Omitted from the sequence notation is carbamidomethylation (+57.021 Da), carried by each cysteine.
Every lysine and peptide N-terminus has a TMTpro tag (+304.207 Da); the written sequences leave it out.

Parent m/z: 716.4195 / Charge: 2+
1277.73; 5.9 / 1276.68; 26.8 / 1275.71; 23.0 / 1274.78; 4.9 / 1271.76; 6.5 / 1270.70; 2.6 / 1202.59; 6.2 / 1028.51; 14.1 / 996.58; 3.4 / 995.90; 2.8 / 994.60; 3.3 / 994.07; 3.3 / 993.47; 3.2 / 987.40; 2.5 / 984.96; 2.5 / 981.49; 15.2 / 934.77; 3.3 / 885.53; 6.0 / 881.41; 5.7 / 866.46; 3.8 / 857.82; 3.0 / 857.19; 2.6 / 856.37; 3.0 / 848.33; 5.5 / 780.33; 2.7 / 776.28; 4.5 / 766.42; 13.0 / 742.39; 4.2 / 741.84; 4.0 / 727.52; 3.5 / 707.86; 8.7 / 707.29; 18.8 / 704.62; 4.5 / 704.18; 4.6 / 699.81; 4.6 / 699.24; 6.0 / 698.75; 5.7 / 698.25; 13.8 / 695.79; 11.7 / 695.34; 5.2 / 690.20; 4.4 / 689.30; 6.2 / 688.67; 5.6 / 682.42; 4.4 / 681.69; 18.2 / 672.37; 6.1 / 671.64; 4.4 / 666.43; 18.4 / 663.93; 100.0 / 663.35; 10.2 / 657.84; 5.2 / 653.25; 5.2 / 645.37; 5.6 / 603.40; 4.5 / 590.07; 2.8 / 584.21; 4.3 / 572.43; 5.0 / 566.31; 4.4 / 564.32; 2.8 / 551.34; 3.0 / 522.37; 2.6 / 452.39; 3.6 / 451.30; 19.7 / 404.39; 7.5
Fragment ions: 404.39 -> b1; 451.30 -> y1; 452.39 -> y1 isotope; 551.34 -> b2; 566.31 -> y2; 666.43 -> b3; 707.29 -> p-18^2; 766.42 -> y4; 866.46 -> b5; 881.41 -> y5; 981.49 -> b6; 1028.51 -> y6
Call: VFDISDK
Confidence: high, 99%
Formula: C53[13C]14H108N10[15N]4O19 | Mass error: -1.5 ppm | Intensity explained: 24% | Bonds covered: 5 of 6 | Source protein: Putative secreted protein (KY5_0950c, A0A291Q380) | Species: Streptomyces formicae

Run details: The sample is from Streptomyces formicae. Sample details: material: whole-cell biomass; medium: SFM agar; time: 5 days growth. Protease for the digest: trypsin. Instrument: Orbitrap Eclipse (fragmentation by CID). Expect fragment mass errors of up to 0.5 m/z.